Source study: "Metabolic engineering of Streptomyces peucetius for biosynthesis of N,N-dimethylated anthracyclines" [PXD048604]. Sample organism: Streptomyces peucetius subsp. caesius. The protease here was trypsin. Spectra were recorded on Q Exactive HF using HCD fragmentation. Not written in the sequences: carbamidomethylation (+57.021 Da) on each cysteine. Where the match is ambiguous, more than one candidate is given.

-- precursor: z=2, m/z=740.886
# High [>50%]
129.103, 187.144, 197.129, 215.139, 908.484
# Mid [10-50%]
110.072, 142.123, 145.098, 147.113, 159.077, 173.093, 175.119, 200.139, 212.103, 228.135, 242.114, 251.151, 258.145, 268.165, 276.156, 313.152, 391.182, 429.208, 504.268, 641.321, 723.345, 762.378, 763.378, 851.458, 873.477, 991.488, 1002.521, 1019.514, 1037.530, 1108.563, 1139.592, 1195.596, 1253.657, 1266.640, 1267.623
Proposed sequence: ITASAEGPLHLDEK (confidence 99%)
PTMs: none
Calculated mass: 1479.7569 Da
Taxon: Streptomyces peucetius
Neutral mass: 1479.757 Da
Termini: one end was not made by the enzyme
Residues the ladder does not order: I1-T2, P8-L9
Peak identities: 110.072 (imm H) | 129.103 (y1-H2O) | 145.098 (internal-TA-CO) | 147.113 (y1) | 159.077 (internal-AS) | 173.093 (internal-TA) | 187.144 (a2) | 197.129 (b2-H2O) | 215.139 (b2) | 251.151 (internal-LH) | 258.145 (y2-H2O) | 268.165 (b3-H2O) | 276.156 (y2) | 391.182 (y3) | 504.268 (y4) | 641.321 (y5) | 851.458 (y7) | 908.484 (y8) | 1019.514 (y9-H2O) | 1037.530 (y9) | 1108.563 (y10) | 1195.596 (y11) | 1266.640 (y12)